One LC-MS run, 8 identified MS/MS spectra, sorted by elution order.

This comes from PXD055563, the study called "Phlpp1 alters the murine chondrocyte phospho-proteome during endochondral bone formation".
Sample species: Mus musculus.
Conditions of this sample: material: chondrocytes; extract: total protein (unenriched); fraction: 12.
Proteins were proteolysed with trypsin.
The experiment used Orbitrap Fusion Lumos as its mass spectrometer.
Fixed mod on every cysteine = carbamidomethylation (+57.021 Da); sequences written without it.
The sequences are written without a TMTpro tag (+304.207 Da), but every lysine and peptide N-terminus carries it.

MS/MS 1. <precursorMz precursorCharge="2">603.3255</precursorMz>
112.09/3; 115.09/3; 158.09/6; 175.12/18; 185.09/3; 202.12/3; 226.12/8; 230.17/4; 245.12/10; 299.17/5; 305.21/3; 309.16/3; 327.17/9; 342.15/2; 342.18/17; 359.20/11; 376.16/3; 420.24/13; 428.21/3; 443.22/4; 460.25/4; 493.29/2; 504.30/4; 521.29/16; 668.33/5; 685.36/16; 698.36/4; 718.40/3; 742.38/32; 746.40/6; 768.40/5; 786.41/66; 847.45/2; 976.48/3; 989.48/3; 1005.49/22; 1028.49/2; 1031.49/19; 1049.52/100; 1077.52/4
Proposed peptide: DTPQTPSR - 99%
Modifications: only the fixed ones
Elemental formula: C44[13C]7H85N13[15N]2O18
Precursor error: -0.7 ppm
Matched peaks: 112.09 imm(R-17); 158.09 y1-17; 175.12 y1; 185.09 internal-PS; 226.12 internal-PQ; 245.12 y2-17; 305.21 tag ion; 309.16 internal-TPQ-18; 327.17 internal-TPQ; 342.18 y3-17; 359.20 y3; 420.24 b1; 428.21 internal-TPQT; 443.22 y4-17; 460.25 y4; 493.29 a2; 521.29 b2; 668.33 y6-17; 685.36 y6; 718.40 a4; 746.40 b4; 768.40 y7-18; 786.41 y7; 847.45 b5

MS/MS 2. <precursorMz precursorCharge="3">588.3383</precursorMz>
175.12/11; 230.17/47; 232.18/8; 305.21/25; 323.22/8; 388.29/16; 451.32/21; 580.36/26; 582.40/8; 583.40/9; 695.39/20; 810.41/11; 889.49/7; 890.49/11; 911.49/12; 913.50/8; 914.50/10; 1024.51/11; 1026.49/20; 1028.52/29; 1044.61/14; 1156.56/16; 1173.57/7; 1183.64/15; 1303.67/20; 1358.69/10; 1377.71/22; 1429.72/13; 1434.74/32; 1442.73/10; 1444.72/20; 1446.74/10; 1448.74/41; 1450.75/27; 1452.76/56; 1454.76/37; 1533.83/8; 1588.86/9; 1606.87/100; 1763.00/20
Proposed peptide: KSEDDEK - 90%
Modifications: only the fixed ones
Elemental formula: C57[13C]21H130N12[15N]6O26
Precursor error: +0.0 ppm
Matched peaks: 305.21 tag ion; 451.32 y1; 580.36 y2; 695.39 y3; 810.41 y4; 1026.49 y6; 1183.64 b5; 1763.00 precursor

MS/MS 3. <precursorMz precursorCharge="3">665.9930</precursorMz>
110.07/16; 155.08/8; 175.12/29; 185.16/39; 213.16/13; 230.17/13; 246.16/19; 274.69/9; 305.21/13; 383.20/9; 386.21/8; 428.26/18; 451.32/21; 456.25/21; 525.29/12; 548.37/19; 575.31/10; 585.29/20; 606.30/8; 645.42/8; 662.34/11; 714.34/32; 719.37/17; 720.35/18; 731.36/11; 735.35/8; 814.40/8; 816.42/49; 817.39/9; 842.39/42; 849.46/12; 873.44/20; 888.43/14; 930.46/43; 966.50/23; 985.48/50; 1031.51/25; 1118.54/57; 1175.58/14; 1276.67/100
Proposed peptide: DGEEEENDEPPK - 90%
Modifications: only the fixed ones
Elemental formula: C71[13C]14H132N16[15N]4O34
Precursor error: +0.3 ppm
Matched peaks: 274.69 y2^2; 305.21 tag ion; 451.32 y1; 548.37 y2; 606.30 b3; 645.42 y3; 735.35 b4

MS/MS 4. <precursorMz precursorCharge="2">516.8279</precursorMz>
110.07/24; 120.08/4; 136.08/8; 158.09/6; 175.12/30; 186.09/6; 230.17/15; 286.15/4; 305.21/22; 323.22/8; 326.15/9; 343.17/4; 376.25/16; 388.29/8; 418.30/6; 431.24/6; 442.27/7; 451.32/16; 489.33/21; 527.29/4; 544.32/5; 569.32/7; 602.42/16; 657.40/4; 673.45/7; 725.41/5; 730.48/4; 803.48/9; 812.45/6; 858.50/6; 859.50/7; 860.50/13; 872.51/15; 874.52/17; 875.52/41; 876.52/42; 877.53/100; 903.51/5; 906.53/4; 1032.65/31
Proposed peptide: ALLAGQR - 99%
Modifications: only the fixed ones
Elemental formula: C39[13C]7H82N12[15N]2O12
Precursor error: +0.0 ppm
Matched peaks: 158.09 y1-17; 175.12 y1; 286.15 y2-17; 305.21 tag ion; 343.17 y3-17; 376.25 b1; 431.24 y4; 489.33 b2; 527.29 y5-17; 544.32 y5; 602.42 b3; 657.40 y6; 673.45 b4; 730.48 b5; 1032.65 precursor

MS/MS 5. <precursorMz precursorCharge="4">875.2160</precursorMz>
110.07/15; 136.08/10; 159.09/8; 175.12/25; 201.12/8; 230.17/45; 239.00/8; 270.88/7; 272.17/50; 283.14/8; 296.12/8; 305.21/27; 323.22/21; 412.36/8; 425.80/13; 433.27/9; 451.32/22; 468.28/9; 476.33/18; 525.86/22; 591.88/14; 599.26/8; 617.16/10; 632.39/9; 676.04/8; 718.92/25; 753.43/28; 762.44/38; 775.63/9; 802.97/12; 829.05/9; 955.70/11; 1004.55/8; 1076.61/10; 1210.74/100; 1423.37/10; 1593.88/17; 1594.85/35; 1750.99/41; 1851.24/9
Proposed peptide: KLTVCPESVQPLSSQSLSASSSTGADPR - 90%
Modifications: only the fixed ones
Elemental formula: C135[13C]14H251N37[15N]4O52S
Precursor error: +0.6 ppm
Matched peaks: 175.12 y1; 201.12 internal-TV; 272.17 y2; 305.21 tag ion; 425.80 b2^2; 476.33 b3^2; 525.86 b4^2; 718.92 b7^2; 753.43 b8-18^2; 762.44 b8^2; 802.97 b9-18^2; 1210.74 b5; 1750.99 b10

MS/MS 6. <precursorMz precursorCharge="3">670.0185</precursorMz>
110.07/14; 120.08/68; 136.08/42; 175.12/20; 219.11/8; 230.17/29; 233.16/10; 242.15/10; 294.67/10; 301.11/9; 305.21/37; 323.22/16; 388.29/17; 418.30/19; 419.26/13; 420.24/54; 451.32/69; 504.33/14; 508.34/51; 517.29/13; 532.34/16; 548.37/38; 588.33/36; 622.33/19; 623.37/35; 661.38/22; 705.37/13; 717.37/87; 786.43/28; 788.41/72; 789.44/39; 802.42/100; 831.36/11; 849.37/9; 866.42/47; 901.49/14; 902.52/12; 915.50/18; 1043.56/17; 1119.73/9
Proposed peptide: DPAEALQLPM[Oxidation]GYVQR - 99%
Modifications: oxidation on M10
Elemental formula: C82[13C]7H143N21[15N]2O27S
Precursor error: -4.1 ppm
Matched peaks: 136.08 imm(Y); 175.12 y1; 305.21 tag ion; 420.24 b1; 517.29 b2; 588.33 b3; 622.33 y5; 705.37 y6-64; 717.37 b4; 788.41 b5; 802.42 y7-64; 866.42 y7; 901.49 b6; 915.50 y8-64; 1043.56 y9-64

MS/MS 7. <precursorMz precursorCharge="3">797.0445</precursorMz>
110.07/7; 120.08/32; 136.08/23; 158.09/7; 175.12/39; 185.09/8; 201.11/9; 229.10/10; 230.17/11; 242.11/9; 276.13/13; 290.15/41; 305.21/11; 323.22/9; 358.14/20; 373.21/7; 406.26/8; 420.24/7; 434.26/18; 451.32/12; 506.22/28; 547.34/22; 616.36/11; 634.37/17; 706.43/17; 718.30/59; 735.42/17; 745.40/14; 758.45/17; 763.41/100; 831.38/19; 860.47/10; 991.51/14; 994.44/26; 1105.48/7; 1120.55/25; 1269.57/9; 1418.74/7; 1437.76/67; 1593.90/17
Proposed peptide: ELSEPMEFQYLPDTDDR - 99%
Modifications: only the fixed ones
Elemental formula: C98[13C]7H158N22[15N]2O37S
Precursor error: +0.0 ppm
Matched peaks: 120.08 imm(F); 136.08 imm(Y); 158.09 y1-17; 175.12 y1; 201.11 internal-PM-28; 229.10 internal-PM; 276.13 internal-FQ; 290.15 y2; 305.21 tag ion; 358.14 internal-EPM; 406.26 a1; 434.26 b1; 506.22 y4; 547.34 b2; 616.36 b3-18; 634.37 b3; 718.30 y6; 735.42 a4; 745.40 b4-18; 763.41 b4; 831.38 y7; 860.47 b5; 991.51 b6; 994.44 y8; 1105.48 y9-17; 1120.55 b7; 1269.57 y10

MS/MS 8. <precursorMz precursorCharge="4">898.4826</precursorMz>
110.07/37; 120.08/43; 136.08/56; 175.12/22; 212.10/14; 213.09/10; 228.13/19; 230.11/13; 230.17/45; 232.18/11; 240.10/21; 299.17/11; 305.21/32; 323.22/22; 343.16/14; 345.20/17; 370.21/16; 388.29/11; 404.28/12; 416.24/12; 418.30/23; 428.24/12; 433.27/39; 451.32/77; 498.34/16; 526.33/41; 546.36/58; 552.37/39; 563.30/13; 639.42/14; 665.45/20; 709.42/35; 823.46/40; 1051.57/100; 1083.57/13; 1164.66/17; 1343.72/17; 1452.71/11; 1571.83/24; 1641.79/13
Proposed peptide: QLYNLDIIQQEYINDEGLTQTELTK - 90%
Modifications: only the fixed ones
Elemental formula: C147[13C]14H258N34[15N]4O53
Precursor error: +0.0 ppm
Matched peaks: 136.08 imm(Y); 212.10 internal-TQ-18; 228.13 internal-NL; 230.11 internal-TQ; 305.21 tag ion; 343.16 internal-NLD; 370.21 internal-IQQ; 433.27 b1; 451.32 y1; 546.36 b2; 552.37 y2; 665.45 y3; 709.42 b3; 823.46 b4; 1051.57 b6; 1164.66 b7